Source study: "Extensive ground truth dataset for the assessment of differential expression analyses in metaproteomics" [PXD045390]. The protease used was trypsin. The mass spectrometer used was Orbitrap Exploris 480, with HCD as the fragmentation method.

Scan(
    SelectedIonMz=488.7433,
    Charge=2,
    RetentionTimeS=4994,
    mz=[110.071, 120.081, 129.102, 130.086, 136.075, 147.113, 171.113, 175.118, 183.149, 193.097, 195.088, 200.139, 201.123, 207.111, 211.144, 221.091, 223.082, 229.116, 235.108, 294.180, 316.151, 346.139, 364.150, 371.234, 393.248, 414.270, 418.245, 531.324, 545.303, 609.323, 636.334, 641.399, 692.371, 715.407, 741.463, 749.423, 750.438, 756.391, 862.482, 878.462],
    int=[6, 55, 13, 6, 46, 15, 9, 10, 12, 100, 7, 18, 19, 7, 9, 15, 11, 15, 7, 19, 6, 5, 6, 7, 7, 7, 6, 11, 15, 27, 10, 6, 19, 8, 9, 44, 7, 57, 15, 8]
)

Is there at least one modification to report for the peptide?
No modification to report.

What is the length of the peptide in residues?
8 residues in total.

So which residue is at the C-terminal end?
Lysine, symbol K.

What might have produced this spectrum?
1) GYFSEVFK, 99%

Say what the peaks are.
F immonium = 120.081; y1-18 = 129.102; y1-17 = 130.086; Y immonium = 136.075; y1 = 147.113; a2 = 193.097; internal EV-28 = 201.123; internal FS-28 = 207.111; b2 = 221.091; internal EV = 229.116; internal FS = 235.108; y2 = 294.180; internal SEV = 316.151; internal FSE-18 = 346.139; internal FSE = 364.150; y3 = 393.248; y5 = 609.323; y6 = 756.391